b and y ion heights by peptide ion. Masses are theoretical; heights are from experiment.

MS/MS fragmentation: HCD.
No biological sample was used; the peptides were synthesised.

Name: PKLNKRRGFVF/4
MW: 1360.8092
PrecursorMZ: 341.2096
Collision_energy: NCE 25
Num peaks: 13
166.086 51 y1
226.155 5 b2
265.155 1 y2
298.531 1 b7^3
317.538 8 b8^3
339.239 1 b3
366.561 50 b9^3
399.584 100 b10^3
422.259 1 y10^3
455.275 1 y7^2
475.804 2 b8^2
549.338 16 b9^2
568.838 1 y9^2

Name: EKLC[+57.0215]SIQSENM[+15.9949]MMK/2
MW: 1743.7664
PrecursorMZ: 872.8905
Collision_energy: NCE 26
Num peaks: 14
147.113 16 y1
258.145 24 b2
278.153 15 y2
371.229 80 b3
531.260 21 b4
668.797 18 b11^2
731.376 17 b6
808.369 63 y13^2
886.347 100 y7
1014.405 58 y8
1127.489 24 y9
1214.521 63 y10
1374.552 93 y11
1487.636 23 y12

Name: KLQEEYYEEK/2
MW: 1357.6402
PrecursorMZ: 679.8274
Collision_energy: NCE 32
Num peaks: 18
147.113 71 y1
242.186 34 b2
276.155 94 y2
370.245 21 b3
405.198 32 y3
499.287 12 b4
559.238 3 y8^2
568.261 52 y4
628.330 20 b5
731.325 44 y5
791.393 42 b6
860.367 39 y6
954.457 36 b7
989.410 72 y7
1083.499 64 b8
1117.468 100 y8
1212.542 34 b9
1230.552 99 y9

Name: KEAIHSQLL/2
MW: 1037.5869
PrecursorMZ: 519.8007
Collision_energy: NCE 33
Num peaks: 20
132.102 16 y1
245.186 32 y2
258.145 8 b2
290.166 13 b5^2
299.171 1 y5^2
329.182 16 b3
333.682 22 b6^2
373.245 3 y3
397.711 100 b7^2
442.266 12 b4
454.253 37 b8^2
460.277 2 y4
579.325 41 b5
597.336 24 y5
666.357 23 b6
710.420 3 y6
781.457 11 y7
794.416 34 b7
907.500 8 b8
910.499 12 y8

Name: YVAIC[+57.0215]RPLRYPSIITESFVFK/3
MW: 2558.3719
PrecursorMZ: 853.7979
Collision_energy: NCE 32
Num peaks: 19
147.113 51 y1
263.139 10 b2
294.181 100 y2
334.176 9 b3
393.250 12 y3
540.318 5 y4
565.319 11 b9^2
627.350 7 y5
646.850 5 b10^2
763.392 5 b6
795.435 8 b13^2
851.977 14 b14^2
902.501 6 b15^2
967.022 29 b16^2
1010.538 38 b17^2
1084.072 81 b18^2
1133.606 72 b19^2
1207.141 24 b20^2
1267.693 5 y11

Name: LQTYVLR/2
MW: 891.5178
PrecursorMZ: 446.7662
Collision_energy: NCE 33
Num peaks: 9
175.119 17 y1
242.150 22 b2
275.671 2 y4^2
288.203 10 y2
343.198 4 b3
387.271 12 y3
550.335 20 y4
651.382 100 y5
779.441 15 y6

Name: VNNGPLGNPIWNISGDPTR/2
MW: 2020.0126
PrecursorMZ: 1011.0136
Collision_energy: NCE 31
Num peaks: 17
175.119 6 y1
214.119 5 b2
328.162 5 b3
373.219 71 y3
385.183 5 b4
545.268 9 y5
632.300 22 y6
745.384 9 y7
818.926 7 y15^2
847.436 7 y16^2
859.427 24 y8
1045.506 29 y9
1255.643 100 y11
1369.686 16 y12
1426.707 33 y13
1636.844 6 y15
1693.866 6 y16

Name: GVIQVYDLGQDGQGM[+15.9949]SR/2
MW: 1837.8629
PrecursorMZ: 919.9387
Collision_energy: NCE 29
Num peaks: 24
157.097 8 b2
175.119 5 y1
262.151 10 y2
270.181 33 b3
398.240 34 b4
409.186 4 y3
466.208 19 y4
497.308 26 b5
594.266 4 y5
651.288 45 y6
660.372 6 b6
671.788 3 y12^2
766.315 28 y7
775.398 8 b7
785.352 3 y14^2
841.894 1 y15^2
894.373 20 y8
945.504 3 b9
951.395 92 y9
1064.479 44 y10
1179.506 55 y11
1342.569 100 y12
1441.638 39 y13
1569.696 10 y14

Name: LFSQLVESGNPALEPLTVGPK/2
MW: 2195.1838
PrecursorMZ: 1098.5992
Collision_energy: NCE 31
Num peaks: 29
147.113 1 y1
244.166 6 y2
261.160 22 b2
301.187 37 y3
348.192 7 b3
400.255 17 y4
476.250 26 b4
501.303 19 y5
561.332 13 y11^2
589.334 22 b5
614.387 2 y6
688.403 9 b6
690.380 1 y14^2
711.440 100 y7
817.445 4 b7
840.483 25 y8
904.477 1 b8
953.567 13 y9
961.499 2 b9
1024.604 6 y10
1075.542 3 b10
1121.656 76 y11
1172.595 1 b11
1235.699 11 y12
1292.721 20 y13
1379.753 22 y14
1508.796 22 y15
1607.864 12 y16
1720.948 3 y17

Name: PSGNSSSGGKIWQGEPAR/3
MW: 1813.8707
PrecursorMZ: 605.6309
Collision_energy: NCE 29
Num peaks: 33
175.119 7 y1
185.092 22 b2
242.114 5 b3
343.209 29 y3
356.156 12 b4
422.209 7 y7^2
430.199 2 b10^2
443.188 4 b5
472.251 4 y4
478.751 2 y8^2
486.741 12 b11^2
529.273 51 y5
542.799 4 y9^2
571.309 4 y10^2
579.781 7 b12^2
599.820 9 y11^2
643.336 22 y12^2
657.331 35 y6
686.852 31 y13^2
730.368 30 y14^2
736.842 2 b15^2
785.368 1 b16^2
787.390 11 y15^2
815.900 59 y16^2
843.411 60 y7
859.416 100 y17^2
956.495 22 y8
972.474 5 b11
1141.611 2 y10
1158.554 1 b12
1198.633 4 y11
1285.665 2 y12
1372.697 2 y13

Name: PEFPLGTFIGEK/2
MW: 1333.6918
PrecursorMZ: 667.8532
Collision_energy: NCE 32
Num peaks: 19
147.113 10 y1
227.103 100 b2
276.155 2 y2
333.177 8 y3
374.171 26 b3
446.261 7 y4
471.224 2 b4
481.271 20 y9^2
554.805 10 y10^2
584.308 2 b5
593.329 5 y5
694.377 4 y6
742.377 1 b7
751.398 18 y7
864.483 16 y8
889.445 2 b8
961.535 62 y9
1108.604 20 y10
1237.646 6 y11

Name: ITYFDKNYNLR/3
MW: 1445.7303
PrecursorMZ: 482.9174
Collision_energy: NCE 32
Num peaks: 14
175.119 19 y1
215.139 26 b2
288.203 8 y2
402.246 20 y3
404.227 24 y6^2
461.741 28 y7^2
535.275 85 y8^2
565.309 37 y4
616.807 67 y9^2
667.330 65 y10^2
679.352 100 y5
807.447 57 y6
922.474 98 y7
1069.542 67 y8

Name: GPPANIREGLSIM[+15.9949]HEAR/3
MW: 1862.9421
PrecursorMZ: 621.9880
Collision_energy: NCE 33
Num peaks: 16
155.081 20 b2
175.119 6 y1
246.156 7 y2
252.134 3 b3
256.632 1 y4^2
323.171 1 b4
375.199 2 y3
437.214 1 b5
512.258 5 y4
659.293 1 y5
714.375 3 y12^2
771.396 5 y13^2
806.915 12 y14^2
809.904 1 b15^2
855.441 100 y15^2
859.409 1 y7

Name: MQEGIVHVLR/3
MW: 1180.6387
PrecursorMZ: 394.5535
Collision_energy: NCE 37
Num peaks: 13
175.119 56 y1
260.106 8 b2
262.669 64 y4^2
288.203 40 y2
312.203 19 y5^2
368.745 2 y6^2
387.271 66 y3
397.256 3 y7^2
524.330 100 y4
623.399 59 y5
736.483 6 y6
793.504 26 y7
922.547 3 y8